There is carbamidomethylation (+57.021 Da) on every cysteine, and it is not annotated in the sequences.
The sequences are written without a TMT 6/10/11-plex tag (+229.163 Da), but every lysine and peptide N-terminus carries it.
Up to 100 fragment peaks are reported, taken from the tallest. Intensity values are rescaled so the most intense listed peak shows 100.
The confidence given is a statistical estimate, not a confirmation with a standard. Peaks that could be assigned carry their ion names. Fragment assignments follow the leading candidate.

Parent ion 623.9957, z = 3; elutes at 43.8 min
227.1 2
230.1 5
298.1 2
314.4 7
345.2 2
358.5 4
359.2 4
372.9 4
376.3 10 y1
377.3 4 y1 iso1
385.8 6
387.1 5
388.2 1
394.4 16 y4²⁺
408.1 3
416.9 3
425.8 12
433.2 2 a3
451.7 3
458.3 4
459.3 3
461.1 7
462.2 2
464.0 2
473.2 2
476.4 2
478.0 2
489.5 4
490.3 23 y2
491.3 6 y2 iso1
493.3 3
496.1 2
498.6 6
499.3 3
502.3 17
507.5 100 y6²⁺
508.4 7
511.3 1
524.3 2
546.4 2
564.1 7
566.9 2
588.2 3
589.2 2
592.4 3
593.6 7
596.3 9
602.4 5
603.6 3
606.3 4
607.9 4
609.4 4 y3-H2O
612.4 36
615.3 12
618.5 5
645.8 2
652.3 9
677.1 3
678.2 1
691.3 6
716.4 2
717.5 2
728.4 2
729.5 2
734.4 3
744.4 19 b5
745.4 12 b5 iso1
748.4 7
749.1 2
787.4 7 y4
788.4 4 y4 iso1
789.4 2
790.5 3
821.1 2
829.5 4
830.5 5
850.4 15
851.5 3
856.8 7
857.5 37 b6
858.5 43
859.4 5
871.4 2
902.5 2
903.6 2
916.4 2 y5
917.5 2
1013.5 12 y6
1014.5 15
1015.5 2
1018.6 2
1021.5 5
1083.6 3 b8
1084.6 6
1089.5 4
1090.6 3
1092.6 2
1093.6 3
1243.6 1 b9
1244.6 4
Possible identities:
* SSGPWLPECHNK: 0.99
Modifications: only the fixed ones; Error: +2.3 ppm; Share of listed intensity explained: 39%; Cleavages seen: 7 of 11; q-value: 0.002; Organism: Homo sapiens; Observed mass: 1868.965 Da; Cleavage: one end was not made by the enzyme

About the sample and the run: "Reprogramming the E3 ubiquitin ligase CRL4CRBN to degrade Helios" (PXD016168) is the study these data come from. The sample was prepared from Homo sapiens. Conditions of this sample: run type: fraction series; strain: Jurkat; material: cells; health: T-cell acute lymphoblastic leukemia cell line; time: 4 hours; tmt channels: vehicle (DMSO) x3, ALV1 1 µM, ALV2 1 µM; fraction: 3. The peptides result from digestion with trypsin. Which instrument and fragmentation? Orbitrap Fusion Lumos and CID. Fragments were measured at unit resolution, so match them within 0.5 m/z.